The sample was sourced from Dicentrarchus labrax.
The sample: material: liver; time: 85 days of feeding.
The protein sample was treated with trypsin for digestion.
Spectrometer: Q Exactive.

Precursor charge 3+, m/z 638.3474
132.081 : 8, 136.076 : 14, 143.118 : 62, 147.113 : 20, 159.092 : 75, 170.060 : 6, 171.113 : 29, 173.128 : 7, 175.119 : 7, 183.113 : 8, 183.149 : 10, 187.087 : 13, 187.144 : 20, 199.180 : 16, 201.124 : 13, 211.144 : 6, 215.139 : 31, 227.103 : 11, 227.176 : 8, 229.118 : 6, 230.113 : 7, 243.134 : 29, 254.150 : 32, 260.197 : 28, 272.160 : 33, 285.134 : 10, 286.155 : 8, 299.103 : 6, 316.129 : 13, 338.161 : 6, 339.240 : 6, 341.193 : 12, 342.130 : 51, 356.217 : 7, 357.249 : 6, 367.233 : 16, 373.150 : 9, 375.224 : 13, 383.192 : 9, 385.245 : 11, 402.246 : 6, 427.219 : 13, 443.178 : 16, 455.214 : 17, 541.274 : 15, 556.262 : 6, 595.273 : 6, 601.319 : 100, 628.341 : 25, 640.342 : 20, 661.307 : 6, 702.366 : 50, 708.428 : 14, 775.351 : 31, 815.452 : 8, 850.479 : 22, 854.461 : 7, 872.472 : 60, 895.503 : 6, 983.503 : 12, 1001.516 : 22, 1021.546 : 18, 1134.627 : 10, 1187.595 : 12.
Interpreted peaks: 147.113 [y1 +K], 260.197 [y2 +I], 375.224 [y3 +D], 601.319 [y5 +PE], 702.366 [y6 +T], 815.452 [y7 +L], 872.472 [y8 +G], 1001.516 [y9 +E], 1187.595 [y10 +W], 171.113 [b2 +GL], 272.160 [b3 +T], 385.245 [b4 +L], 854.461 [y8-H2O], 983.503 [y9-H2O], 254.150 [b3-H2O], 367.233 [b4-H2O], 708.428 [b7-H2O], 143.118 [a2], 357.249 [a4], 187.144 [internal LT-CO], 199.180 [internal LI-CO], 201.124 [internal EV-CO], 215.139 [internal LT], 227.103 [internal PE], 227.176 [internal LI], 229.118 [internal EV], 243.134 [internal IE], 286.155 [internal VW], 316.129 [internal WE], 342.130 [internal PED], 356.217 [internal LIE], 373.150 [internal WEG], 443.178 [internal TPED], 455.214 [internal PEDI], 159.092 [W immonium]
Sequences that fit:
  GLTLIEVWEGLTPEDIK	confident
PTMs: none; Elemental formula: C88H141N19O28; Theoretical neutral mass: 1912.0193 Da; Precursor error: +0.5 ppm; Matched intensity: 73%; Bond coverage: 12 of 16; Protein match: Succinyl-CoA:3-ketoacid-coenzyme A transferase (oxct1a, A0A8C4H571); Taxon: Dicentrarchus labrax; Observed mass: 1912.020 Da; Residues the ladder does not order: G1-L2, I5-V7, P13-E14